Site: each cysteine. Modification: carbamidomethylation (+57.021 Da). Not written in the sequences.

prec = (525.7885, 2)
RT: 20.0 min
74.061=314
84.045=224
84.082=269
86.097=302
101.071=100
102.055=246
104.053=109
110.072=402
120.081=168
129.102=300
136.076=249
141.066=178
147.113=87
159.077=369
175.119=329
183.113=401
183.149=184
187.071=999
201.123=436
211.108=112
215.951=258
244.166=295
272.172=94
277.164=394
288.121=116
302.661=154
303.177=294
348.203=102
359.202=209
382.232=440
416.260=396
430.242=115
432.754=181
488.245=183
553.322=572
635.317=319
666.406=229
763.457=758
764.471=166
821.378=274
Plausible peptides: {"GETPLHLGAR": "confident"}
Theoretical neutral mass: 1049.5618 Da; Precursor mass error: +0.6 ppm; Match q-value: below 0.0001; Protein: Ankyrin (A0A068Y9K1); Protein positions: 444-453; Measured neutral mass: 1049.562 Da
Fragment assignments:
74.061=314 imm. T
84.045=224 imm. E-18
84.082=269 ?
86.097=302 imm. L/I
101.071=100 ?
102.055=246 imm. E
104.053=109 ?
110.072=402 imm. H
120.081=168 ?
129.102=300 ?
136.076=249 ?
141.066=178 ?
147.113=87 ?
159.077=369 a2
175.119=329 y1
183.113=401 ?
183.149=184 ?
187.071=999 b2
201.123=436 ?
211.108=112 ?
215.951=258 ?
244.166=295 ?
272.172=94 ?
277.164=394 y5^2
288.121=116 b3
302.661=154 ?
303.177=294 y3
348.203=102 int PLH
359.202=209 ?
382.232=440 y7^2
416.260=396 y4
430.242=115 ?
432.754=181 y8^2
488.245=183 ?
553.322=572 y5
635.317=319 b6
666.406=229 y6
763.457=758 y7
764.471=166 ?
821.378=274 ?

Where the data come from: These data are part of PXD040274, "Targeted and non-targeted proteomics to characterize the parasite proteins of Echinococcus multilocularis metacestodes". Sampled organism(s): Echinococcus multilocularis. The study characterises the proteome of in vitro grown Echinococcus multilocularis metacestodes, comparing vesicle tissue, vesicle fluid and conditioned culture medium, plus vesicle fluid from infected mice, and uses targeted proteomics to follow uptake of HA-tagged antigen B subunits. Proteins were proteolysed with trypsin. Fragmentation: HCD.